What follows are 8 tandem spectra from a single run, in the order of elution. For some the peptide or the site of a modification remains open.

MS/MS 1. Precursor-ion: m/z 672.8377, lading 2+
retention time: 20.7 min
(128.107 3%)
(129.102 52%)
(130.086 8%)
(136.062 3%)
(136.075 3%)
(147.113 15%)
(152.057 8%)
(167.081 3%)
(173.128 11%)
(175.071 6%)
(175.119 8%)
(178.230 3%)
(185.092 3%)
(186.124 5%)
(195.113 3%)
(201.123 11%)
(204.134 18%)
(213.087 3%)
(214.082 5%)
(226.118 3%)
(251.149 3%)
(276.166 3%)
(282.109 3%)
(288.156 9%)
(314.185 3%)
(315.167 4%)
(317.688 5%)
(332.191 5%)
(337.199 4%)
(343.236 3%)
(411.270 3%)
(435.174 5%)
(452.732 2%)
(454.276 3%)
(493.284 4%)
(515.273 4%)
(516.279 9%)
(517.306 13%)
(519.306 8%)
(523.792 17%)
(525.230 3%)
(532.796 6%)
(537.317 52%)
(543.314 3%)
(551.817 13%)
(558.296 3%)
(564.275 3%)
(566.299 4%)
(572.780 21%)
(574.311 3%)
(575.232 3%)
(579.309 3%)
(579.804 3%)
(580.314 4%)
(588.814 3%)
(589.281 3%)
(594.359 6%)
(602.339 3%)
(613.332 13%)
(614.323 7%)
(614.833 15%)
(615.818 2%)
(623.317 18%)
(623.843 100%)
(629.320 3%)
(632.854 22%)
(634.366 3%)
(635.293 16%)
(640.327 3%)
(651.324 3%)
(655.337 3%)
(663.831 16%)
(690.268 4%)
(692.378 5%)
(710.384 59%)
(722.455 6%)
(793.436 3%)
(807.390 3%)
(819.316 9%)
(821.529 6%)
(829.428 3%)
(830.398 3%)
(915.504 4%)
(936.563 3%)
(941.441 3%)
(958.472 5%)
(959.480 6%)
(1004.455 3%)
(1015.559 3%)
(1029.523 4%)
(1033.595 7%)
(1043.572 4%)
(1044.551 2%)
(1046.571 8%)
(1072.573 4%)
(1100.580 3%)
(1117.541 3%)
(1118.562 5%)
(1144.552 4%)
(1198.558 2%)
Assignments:
  147.11 y1 +K
  343.24 y3 +PV
  594.36 y6 +GPP
  722.46 y7 +K
  821.53 y8 +V
  411.27 y8++
  936.56 y9 +D
  1033.60 y10 +P
  517.31 y10++
  629.32 y12++ +GS(+79.97)
  1198.56 b12
  129.10 y1-H2O
  130.09 y1-NH3
  551.82 y11-H3PO4++
  214.08 b3-H3PO4
  525.23 b6-H3PO4
  807.39 b9-H3PO4
  452.73 b10-H3PO4++
  1100.58 b12-H3PO4
  623.84 prec-H3PO4++
  663.83 prec-H2O++
Top candidate: SGS(+79.97)PDVKGPPPVK, 85%

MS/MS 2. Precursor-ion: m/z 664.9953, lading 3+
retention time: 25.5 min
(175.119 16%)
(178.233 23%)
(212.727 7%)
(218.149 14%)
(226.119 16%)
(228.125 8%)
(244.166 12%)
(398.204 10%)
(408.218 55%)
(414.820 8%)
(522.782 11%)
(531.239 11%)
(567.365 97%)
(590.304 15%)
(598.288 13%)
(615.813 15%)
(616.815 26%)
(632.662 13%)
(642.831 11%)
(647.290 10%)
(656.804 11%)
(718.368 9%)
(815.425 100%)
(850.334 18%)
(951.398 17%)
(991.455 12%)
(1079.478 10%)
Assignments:
  218.15 y2 +AK
  590.30 y6
  718.37 y7 +Q
  815.43 y8 +P
  408.22 y8++
  850.33 b8
  951.40 b9 +T
  1079.48 b10 +K
  531.24 b10-H2O++
  226.12 internal PQ
  398.20 internal PQAT
Top candidate: SASS(+79.97)PKPDTKVPQATAEAK, 60%; else S(+79.97)ASSPKPDTKVPQATAEAK, 15%; else SAS(+79.97)SPKPDTKVPQATAEAK, 10%
Same sequence; the site is what is uncertain.

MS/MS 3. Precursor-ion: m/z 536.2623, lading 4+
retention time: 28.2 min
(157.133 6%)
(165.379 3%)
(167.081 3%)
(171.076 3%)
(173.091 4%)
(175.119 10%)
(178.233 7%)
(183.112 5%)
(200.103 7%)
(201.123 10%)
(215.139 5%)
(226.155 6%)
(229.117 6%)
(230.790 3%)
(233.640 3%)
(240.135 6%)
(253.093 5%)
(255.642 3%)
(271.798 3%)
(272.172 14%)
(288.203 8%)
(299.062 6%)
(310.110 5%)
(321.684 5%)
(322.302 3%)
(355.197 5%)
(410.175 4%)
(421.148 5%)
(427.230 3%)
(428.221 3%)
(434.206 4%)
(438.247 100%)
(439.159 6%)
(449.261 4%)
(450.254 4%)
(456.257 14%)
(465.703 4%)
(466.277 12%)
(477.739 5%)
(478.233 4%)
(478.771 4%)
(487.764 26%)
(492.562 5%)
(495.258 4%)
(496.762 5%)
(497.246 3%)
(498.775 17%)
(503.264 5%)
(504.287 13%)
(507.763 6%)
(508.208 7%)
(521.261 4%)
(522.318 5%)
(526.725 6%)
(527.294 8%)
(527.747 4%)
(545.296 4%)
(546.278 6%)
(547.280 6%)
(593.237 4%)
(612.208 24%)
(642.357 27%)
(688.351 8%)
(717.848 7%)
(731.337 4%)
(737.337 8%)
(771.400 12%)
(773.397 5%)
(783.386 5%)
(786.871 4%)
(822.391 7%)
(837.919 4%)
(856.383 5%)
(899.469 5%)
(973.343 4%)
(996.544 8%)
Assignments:
  175.12 y1 +R
  272.17 y2 +P
  466.28 y4 +PP
  233.64 y4++
  737.34 y13++
  786.87 y14++ +V
  822.39 y15++ +A
  200.10 b3 +AAG
  688.35 y13-H3PO4++
  773.40 y15-H3PO4++
  837.92 y16-H3PO4++
Top candidate: AAGAVEAVC(+57.02)TGHTGKVS(+79.97)PPPR, 75%; else AAGAVEAVC(+57.02)T(+79.97)GHTGKVSPPPR, 5%; else AAGAVEAVC(+57.02)TGHT(+79.97)GKVSPPPR, 5%
Same sequence; the site is what is uncertain.

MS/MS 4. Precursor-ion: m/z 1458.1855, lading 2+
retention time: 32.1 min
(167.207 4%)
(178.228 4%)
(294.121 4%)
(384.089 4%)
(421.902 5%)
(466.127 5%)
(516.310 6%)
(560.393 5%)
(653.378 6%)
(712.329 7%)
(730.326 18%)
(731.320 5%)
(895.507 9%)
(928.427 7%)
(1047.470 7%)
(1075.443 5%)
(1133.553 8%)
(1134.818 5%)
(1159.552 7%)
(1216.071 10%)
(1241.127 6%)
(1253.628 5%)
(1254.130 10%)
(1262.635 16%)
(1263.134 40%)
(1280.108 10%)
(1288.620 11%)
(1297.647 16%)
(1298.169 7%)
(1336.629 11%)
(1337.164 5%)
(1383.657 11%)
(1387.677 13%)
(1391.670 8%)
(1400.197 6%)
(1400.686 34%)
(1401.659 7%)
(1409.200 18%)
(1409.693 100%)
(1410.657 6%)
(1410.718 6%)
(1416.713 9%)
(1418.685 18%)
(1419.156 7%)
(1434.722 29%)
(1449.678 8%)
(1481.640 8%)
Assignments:
  516.31 y4
  653.38 y5 +H
  895.51 y7 +EL
  1434.72 y12
  1262.64 y22++
  1481.64 b13
  1075.44 b19++
  1416.71 y12-H2O
  1253.63 y22-H2O++
  1254.13 y22-NH3++
  1297.65 y23-NH3++
  294.12 b3-H3PO4
  730.33 b7-H3PO4
  928.43 b9-H3PO4
  1383.66 b13-H3PO4
  1409.20 prec-H3PO4++
  1449.68 prec-NH3++
  1263.13 y22++ iso1
Top candidate: S(+79.97)HSPTHTPTPETKPPTEDELHQQIK, 50%; else SHS(+79.97)PTHTPTPETKPPTEDELHQQIK, 30%
Same sequence; the site is what is uncertain.

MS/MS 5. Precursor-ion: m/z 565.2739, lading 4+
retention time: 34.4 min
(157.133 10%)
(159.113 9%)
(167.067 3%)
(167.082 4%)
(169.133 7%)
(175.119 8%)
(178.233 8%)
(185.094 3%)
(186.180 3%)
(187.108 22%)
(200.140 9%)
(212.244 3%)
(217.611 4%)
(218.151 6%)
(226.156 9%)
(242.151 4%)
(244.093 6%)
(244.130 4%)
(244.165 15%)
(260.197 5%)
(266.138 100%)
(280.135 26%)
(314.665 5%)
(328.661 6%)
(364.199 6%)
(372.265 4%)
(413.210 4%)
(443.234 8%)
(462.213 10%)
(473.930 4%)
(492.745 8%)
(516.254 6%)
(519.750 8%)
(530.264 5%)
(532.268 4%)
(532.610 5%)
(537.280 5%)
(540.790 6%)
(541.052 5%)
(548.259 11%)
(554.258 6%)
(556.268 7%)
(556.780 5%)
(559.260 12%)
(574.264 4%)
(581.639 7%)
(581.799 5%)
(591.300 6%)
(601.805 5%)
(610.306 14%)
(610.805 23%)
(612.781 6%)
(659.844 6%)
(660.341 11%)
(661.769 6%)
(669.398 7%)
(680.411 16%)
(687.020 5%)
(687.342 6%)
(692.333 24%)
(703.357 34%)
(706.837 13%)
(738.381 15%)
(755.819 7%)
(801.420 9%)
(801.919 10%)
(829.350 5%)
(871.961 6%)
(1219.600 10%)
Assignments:
  260.20 y2 +LK
  680.41 y6
  581.80 y10++
  1219.60 y11 +G
  610.31 y11++
  659.84 y12++ +V
  703.36 y13++ +S
  801.42 y15++ +PV
  462.21 b5-H3PO4
  559.26 b6-H3PO4
  280.14 b6-H3PO4++
  328.66 b7-H3PO4++
  829.35 b16-H2O++
  244.13 internal SVG
  801.92 y15++ iso1
Top candidate: HSAPS(+79.97)PPVSVGSEEHPHSVLK, 65%; else HS(+79.97)APSPPVSVGSEEHPHSVLK, 20%
Same sequence; the site is what is uncertain.

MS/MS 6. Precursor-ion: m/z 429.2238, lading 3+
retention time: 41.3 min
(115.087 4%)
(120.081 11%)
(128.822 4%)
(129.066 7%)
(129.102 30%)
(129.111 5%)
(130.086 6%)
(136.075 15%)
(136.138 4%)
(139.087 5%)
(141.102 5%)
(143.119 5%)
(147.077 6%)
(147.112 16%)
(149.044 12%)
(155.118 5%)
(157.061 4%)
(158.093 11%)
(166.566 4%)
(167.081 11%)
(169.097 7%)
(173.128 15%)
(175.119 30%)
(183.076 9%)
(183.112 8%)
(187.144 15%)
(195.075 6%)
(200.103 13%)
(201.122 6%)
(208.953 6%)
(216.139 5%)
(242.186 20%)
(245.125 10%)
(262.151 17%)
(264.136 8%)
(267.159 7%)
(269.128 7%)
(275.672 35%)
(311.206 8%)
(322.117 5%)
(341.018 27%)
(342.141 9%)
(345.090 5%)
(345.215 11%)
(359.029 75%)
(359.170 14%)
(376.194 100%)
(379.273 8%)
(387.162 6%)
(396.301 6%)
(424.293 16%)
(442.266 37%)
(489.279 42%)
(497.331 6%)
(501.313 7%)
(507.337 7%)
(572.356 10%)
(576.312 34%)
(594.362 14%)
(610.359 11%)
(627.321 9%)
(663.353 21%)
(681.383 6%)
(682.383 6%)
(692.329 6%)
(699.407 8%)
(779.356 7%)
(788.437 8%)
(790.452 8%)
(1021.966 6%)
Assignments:
  175.12 y1 +R
  262.15 y2 +S
  376.19 y3 +N
  489.28 y4 +L
  576.31 y5 +S
  242.19 b2 +KL
  158.09 y1-NH3
  245.13 y2-NH3
  359.17 y3-NH3
  311.21 b3-H3PO4
  424.29 b4-H3PO4
  699.41 b7-H3PO4
Top candidate: KLS(+79.97)LTSSLNSR, 80%; else KLSLT(+79.97)SSLNSR, 15%
Same sequence; the site is what is uncertain.

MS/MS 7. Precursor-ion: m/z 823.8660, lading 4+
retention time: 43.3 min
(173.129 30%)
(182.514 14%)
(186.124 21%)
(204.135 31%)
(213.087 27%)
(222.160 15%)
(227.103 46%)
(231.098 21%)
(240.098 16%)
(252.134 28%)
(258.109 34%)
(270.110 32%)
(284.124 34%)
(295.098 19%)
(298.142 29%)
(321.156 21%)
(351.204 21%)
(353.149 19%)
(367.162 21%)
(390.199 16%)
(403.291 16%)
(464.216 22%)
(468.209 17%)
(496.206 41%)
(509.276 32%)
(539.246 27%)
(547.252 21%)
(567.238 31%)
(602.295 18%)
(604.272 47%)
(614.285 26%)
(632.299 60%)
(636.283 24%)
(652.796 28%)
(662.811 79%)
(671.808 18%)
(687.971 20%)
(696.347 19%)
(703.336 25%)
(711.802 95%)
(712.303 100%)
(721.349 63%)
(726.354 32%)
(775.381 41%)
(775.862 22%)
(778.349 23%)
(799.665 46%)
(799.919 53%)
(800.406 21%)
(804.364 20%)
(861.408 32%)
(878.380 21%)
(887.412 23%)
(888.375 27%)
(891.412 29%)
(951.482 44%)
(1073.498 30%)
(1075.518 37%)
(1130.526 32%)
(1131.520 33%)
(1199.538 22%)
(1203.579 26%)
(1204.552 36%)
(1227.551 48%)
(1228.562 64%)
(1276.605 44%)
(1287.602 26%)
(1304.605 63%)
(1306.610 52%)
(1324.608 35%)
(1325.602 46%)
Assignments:
  204.14 y2 +GK
  351.20 y3 +F
  509.28 y5 +AS
  721.35 y7 +PD
  711.80 y14++
  632.30 b6
  887.41 b9 +PGT
  1075.52 b11 +ST
  1203.58 b13 +AG
  602.30 b13++
  1304.61 b14 +T
  652.80 b14++
  186.12 y2-H2O
  703.34 y7-H2O
  861.41 y9-H3PO4
  1073.50 y11-H3PO4
  1130.53 y12-H3PO4
  1227.55 y13-H3PO4
  1324.61 y14-H3PO4
  662.81 y14-H3PO4++
  258.11 b3-H2O
  614.29 b6-H2O
  1287.60 b14-NH3
  778.35 b17-H2O++
  891.41 b19-H2O++
  252.13 internal PPG
  270.11 internal PDG
  284.12 internal GPE
  298.14 internal PEA
  367.16 internal PDGP
  464.22 internal PPGPD
  496.21 internal PDGPE
  567.24 internal PDGPEA
  712.30 y14++ iso1
  1228.56 y13-H3PO4 iso1
  1325.60 y14-H3PO4 iso1
Top candidate: SSTEARPGTSTAGTPDGPEAPPGPDAS(+79.97)PDASFGK, 90%

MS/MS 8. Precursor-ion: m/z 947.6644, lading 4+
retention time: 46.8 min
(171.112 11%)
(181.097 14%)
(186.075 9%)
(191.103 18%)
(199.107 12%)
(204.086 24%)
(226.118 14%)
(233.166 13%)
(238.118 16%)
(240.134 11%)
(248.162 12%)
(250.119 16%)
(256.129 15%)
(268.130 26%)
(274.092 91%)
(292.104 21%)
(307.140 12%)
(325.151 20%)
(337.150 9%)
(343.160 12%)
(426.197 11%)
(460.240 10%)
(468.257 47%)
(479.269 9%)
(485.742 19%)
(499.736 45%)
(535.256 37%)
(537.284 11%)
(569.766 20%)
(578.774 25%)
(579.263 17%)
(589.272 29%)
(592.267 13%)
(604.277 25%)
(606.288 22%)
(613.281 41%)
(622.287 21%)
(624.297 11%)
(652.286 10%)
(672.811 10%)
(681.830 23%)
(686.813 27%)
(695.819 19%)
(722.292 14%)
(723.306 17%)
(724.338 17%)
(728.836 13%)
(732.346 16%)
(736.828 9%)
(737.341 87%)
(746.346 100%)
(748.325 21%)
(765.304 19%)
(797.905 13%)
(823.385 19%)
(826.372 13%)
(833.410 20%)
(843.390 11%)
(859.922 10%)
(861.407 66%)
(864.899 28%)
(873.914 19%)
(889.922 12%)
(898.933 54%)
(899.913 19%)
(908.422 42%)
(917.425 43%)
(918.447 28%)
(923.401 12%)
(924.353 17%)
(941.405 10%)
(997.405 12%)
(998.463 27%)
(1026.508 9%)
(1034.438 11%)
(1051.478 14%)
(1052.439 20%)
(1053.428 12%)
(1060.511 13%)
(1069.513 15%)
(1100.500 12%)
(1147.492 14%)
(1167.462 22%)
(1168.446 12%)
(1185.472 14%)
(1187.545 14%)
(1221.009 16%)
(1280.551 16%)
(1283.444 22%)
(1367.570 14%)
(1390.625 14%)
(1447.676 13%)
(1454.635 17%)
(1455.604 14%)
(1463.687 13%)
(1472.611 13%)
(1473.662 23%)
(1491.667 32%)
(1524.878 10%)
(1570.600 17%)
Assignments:
  468.26 y4
  722.29 y6 +SS(+79.97)
  924.35 y8 +SD
  1283.44 y11 +DED
  1570.60 y14 +SSL
  748.33 b8
  861.41 b9 +L
  998.46 b10 +H
  499.74 b10++
  1069.51 b11 +A
  535.26 b11++
  578.77 b12++ +S
  622.29 b13++ +S
  1390.63 b14 +F
  695.82 b14++
  1491.67 b15 +T
  746.35 b15++
  823.39 b17++ +PG
  873.91 b18++ +T
  917.43 b19++ +S
  226.12 y4-NH3++
  537.28 y5-H3PO4
  826.37 y8-H3PO4
  941.41 y9-H3PO4
  1185.47 y11-H3PO4
  1472.61 y14-H3PO4
  1455.60 y28-NH3++
  843.39 b9-H2O
  1051.48 b11-H2O
  569.77 b12-H2O++
  613.28 b13-H2O++
  686.81 b14-H2O++
  1473.66 b15-H2O
  737.34 b15-H2O++
  864.90 b18-H2O++
  908.42 b19-H2O++
  1100.50 b23-H2O++
  1187.55 b25-H2O++
  833.41 a9
  1463.69 a15
  171.11 internal TP-CO
  181.10 internal TP-H2O
  199.11 internal TP
  238.12 internal TPG-H2O
  256.13 internal TPG
  343.16 internal PGTS
Top candidate: SRGEGSSSLHASSFTPGTSPTSVSSLDEDSDSS(+79.97)PSHK, 90%; else SRGEGSSSLHASSFTPGTSPTSVSSLDEDSDS(+79.97)SPSHK, 5%
Same sequence; the site is what is uncertain.

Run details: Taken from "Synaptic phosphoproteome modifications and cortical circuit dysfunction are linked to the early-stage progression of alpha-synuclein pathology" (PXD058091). Sample source (organism): Mus musculus. Recorded for this sample: strain: C57; material: sensorimotor cortex homogenate; treatment: monomeric alpha-synuclein (control); time: 3 months post-injection; extract: phosphopeptide enrichment (PolyMAC). The proteins were cleaved with trypsin. Mass spectrometer Orbitrap Fusion Lumos, fragmentation HCD.